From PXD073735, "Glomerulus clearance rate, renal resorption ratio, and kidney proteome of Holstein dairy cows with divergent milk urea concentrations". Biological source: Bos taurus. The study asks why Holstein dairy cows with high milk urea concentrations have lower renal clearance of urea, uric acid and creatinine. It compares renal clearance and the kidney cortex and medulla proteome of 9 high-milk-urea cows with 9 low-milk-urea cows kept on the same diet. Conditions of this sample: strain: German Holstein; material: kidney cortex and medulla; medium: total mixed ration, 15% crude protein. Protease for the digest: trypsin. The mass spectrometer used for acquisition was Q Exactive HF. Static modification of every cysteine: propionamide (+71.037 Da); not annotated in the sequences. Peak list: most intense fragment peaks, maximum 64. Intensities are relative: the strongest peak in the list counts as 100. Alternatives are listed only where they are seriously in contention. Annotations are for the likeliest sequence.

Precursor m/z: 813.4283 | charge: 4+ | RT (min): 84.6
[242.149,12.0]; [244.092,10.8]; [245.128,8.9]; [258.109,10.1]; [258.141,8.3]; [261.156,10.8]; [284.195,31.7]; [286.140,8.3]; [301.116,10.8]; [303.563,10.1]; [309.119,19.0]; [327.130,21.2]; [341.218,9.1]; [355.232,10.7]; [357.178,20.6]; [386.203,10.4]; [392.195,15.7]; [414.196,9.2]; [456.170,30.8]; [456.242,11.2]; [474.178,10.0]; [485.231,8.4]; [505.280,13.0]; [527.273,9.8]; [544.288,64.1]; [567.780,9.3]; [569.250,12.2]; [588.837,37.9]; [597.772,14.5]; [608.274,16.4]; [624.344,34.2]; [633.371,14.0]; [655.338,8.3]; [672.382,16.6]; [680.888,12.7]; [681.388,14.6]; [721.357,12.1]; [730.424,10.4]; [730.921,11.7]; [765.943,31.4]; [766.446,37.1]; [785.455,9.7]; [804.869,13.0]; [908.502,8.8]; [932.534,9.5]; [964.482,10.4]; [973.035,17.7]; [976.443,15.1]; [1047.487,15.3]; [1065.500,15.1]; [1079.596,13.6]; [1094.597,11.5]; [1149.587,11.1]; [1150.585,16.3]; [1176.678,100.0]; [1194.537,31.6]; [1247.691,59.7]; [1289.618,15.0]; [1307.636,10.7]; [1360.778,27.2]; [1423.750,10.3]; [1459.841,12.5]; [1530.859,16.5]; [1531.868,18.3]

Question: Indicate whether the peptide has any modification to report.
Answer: None to report.

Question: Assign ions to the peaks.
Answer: int(IGA) 242.149 | int(GAD) 244.092 | int(PF) 245.128 | int(QE) 258.109 | y2 261.156 | int(IAV) 284.195 | int(DGI) 286.140 | int(GADG) 301.116 | b3-H2O 327.130 | int(GIAV) 341.218 | int(AVIA) 355.232 | int(IGAD) 357.178 | int(PFF) 392.195 | b4-H2O 456.170 | b4 474.178 | int(PFFL) 505.280 | y4 544.288 | b5-H2O 569.250 | y9++ 588.837 | b11++ 597.772 | y10++ 624.344 | int(PFFLK) 633.371 | y5 672.382 | y11++ 680.888 | y11++ isotope 681.388 | y12++ 730.424 | y12++ isotope 730.921 | y13++ 765.943 | y13++ isotope 766.446 | y6 785.455 | y16++ 908.502 | y7 932.534 | b9-H2O 976.443 | b10-H2O 1047.487 | b10 1065.500 | y8 1079.596 | y9 1176.678 | b11 1194.537 | y10 1247.691 | b12-H2O 1289.618 | b12 1307.636 | y11 1360.778 | y12 1459.841 | y13 1530.859 | y13 isotope 1531.868

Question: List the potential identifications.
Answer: ESQELAQHAAEIGADGIAVIAPFFLKPWNK
How sure: 0.99
Also possible: nothing close

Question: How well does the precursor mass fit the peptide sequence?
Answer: The theoretical value, m/z 813.4278, yields a relative error of +0.6 ppm.

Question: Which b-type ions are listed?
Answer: b4, b10, b11 and b12.

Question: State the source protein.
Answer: N-acetylneuraminate lyase (NPL, Q29RY9), residues 92 to 121.

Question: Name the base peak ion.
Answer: The peak at m/z 1176.678 is y9: the last 9 residues (PFFLKPWNK), charge 1+.